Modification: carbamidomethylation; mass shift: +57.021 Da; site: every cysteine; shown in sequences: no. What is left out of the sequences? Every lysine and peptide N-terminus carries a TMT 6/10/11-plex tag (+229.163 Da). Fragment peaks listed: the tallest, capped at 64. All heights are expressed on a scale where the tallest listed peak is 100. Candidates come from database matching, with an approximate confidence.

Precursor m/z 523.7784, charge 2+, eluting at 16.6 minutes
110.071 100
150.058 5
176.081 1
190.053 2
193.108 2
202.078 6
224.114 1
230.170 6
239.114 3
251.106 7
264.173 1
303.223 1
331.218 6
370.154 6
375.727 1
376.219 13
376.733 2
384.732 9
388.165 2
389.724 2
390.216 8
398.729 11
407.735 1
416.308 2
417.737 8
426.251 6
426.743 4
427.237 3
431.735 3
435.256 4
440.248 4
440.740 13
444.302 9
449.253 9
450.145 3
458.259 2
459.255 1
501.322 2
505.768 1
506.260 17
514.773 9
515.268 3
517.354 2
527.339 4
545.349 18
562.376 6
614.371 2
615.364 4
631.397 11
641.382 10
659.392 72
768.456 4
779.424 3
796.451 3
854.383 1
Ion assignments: 150.058 is y1 +M, 251.106 is y2 +T, 388.165 is y3 +H, 331.218 is b1 +T, 444.302 is b2 +L, 545.349 is b3 +T, 659.392 is b4 +N, 796.451 is b5 +H, 398.729 is b5++, 449.253 is b6++ +T, 370.154 is y3-H2O, 527.339 is b3-H2O, 641.382 is b4-H2O, 779.424 is b5-NH3, 389.724 is b5-H2O++, 390.216 is b5-NH3++, 440.248 is b6-H2O++, 440.740 is b6-NH3++, 303.223 is a1, 416.308 is a2, 517.354 is a3, 631.397 is a4, 768.456 is a5, 514.773 is parent-H2O++, 515.268 is parent-NH3++, 239.114 is int. HT, 110.071 is H immonium, 230.170 is whole tag
Assignment: TLTNHTM (98%)
Formula: C41[13C]4H76N11[15N]O14S
Monoisotopic mass: 1045.5429 Da
Matched intensity: 76%
Bond coverage: 6 of 6
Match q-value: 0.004
Precursor neutral mass: 1045.542 Da

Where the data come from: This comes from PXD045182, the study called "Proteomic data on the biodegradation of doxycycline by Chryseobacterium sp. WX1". Sample: Chryseobacterium sp. P567. Sample details: strain: WX1; material: cells; time: 24 h; medium: doxycycline degradation medium. The proteins had been digested by trypsin. The instrument in this experiment was Orbitrap Exploris 480; ions were fragmented by HCD.